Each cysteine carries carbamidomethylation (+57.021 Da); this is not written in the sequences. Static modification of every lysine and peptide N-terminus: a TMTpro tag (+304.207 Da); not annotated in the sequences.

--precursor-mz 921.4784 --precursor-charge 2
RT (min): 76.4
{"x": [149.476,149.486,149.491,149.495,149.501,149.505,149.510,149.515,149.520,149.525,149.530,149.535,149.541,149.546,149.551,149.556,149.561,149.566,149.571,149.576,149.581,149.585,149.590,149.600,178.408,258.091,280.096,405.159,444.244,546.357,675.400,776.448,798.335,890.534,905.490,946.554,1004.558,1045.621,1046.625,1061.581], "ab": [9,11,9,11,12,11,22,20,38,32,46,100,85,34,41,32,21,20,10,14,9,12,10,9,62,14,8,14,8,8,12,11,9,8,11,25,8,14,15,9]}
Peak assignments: 280.096 (y(3)) | 546.357 (b(3)) | 675.400 (b(4)) | 776.448 (b(5)) | 946.554 (b(7)) | 1045.621 (b(8)) | 1046.625 (b(8) 13C)
Match: AAVETLGVPCFLGGM[Oxidation], probability 65%
Measured neutral mass: 1840.942 Da

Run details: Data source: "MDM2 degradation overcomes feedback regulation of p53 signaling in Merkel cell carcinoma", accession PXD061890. The sample originates from Homo sapiens. The study tests whether degrading MDM2 (KTX-049, KT-253) activates p53 more potently than inhibiting it (DS-3032) in Merkel cell carcinoma. In this dataset, virus-positive MCC cell lines MKL-1 and WaGa were treated in triplicate with DMSO, KTX-049 or DS-3032 for 1 or 24 h. Their proteomes were profiled by TMT multiplexing, with each run being one fraction of a cell-line plex. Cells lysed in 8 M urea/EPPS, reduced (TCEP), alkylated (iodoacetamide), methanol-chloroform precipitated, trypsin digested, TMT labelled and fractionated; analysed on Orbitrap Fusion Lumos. The proteins underwent trypsin digestion. Fragmentation was carried out by HCD, with Orbitrap Fusion Lumos as the instrument.